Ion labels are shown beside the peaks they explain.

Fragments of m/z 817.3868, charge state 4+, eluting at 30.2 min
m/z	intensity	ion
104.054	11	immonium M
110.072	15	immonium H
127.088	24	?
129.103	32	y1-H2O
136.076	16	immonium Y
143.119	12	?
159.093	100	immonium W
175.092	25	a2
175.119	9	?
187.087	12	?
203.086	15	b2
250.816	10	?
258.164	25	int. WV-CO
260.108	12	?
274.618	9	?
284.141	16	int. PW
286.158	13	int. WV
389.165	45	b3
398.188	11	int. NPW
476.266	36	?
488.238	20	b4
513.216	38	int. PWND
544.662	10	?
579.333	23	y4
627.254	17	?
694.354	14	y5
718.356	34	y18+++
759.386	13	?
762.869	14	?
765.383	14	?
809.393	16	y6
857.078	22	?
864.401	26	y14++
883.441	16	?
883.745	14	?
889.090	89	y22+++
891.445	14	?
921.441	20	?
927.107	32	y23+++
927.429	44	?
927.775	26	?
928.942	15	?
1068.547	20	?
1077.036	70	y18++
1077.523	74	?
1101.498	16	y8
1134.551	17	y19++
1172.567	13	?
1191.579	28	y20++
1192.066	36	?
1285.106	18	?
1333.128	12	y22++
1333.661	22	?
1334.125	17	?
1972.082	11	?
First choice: AMWVNPWNDPSIKPHSYAAYEDDFREK
Posterior probability: 90%
Alternatives: none
Formula: C149H208N38O44S
Share of listed intensity explained: 57%
Bonds covered: 12 of 26
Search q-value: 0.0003
Stretches of unproven order: A1-M2, P6-W7, P10-K13, P14-A19, Y20-E21, F24-K27

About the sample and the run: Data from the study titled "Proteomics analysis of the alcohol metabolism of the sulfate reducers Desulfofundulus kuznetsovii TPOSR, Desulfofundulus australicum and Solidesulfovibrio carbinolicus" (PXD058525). Experimental condition: material: cells; genotype: wild type; treatment: electron donor: ethanol; dose: 20 mM; medium: sulfate basal medium with cobalt and vitamin B12; time: mid-exponential phase. Digestion enzyme: trypsin. The instrument in this experiment was Orbitrap Exploris 480; ions were fragmented by HCD.